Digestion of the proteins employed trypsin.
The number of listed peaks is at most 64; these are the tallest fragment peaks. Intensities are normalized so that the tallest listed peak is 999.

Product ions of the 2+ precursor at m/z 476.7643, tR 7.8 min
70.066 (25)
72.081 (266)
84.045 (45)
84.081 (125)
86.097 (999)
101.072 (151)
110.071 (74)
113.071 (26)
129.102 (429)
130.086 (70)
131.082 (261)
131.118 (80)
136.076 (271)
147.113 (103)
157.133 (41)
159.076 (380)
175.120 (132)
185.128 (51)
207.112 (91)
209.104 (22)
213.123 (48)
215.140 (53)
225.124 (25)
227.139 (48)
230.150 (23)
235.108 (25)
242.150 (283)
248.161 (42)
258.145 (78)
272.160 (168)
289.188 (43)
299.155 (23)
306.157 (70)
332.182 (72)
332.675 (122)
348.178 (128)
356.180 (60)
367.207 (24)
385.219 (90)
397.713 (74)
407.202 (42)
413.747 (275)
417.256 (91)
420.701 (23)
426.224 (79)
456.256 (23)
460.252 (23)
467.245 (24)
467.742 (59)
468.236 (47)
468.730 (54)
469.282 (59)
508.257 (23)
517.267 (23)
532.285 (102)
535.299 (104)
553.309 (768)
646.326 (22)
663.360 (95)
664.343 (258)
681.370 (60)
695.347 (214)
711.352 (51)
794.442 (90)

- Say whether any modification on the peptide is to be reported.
  No, none to report.

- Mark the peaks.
  immonium P at 70.07, immonium Q-NH3 at 84.05, immonium K-NH3 at 84.08, immonium L/I at 86.10, immonium Q at 101.07, immonium H at 110.07, y1-H2O at 129.10, y1-NH3 at 130.09, a2 at 131.08, y1 at 147.11, internal AI-CO at 157.13, b2 at 159.08, internal AI at 185.13, internal AH at 209.10, y2-H2O at 230.15, internal IQ at 242.15, y2 at 248.16, b3 at 272.16, internal PAH at 306.16, y6-H2O²⁺ at 332.18, y6-NH3²⁺ at 332.68, y3-H2O at 367.21, y3 at 385.22, internal PAHT at 407.20, y4 at 456.26, y5-H2O at 535.30, y5 at 553.31, y6-H2O at 663.36, y6-NH3 at 664.34, y6 at 681.37

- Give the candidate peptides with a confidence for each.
    SAIQPAHTK (0.99)

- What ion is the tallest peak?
  The ion at m/z 86.097 is immonium L/I, corresponding to the immonium ion of leucine or isoleucine.

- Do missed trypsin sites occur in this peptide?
  No site was missed.

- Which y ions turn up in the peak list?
  y1, y2, y3, y4, y5 and y6.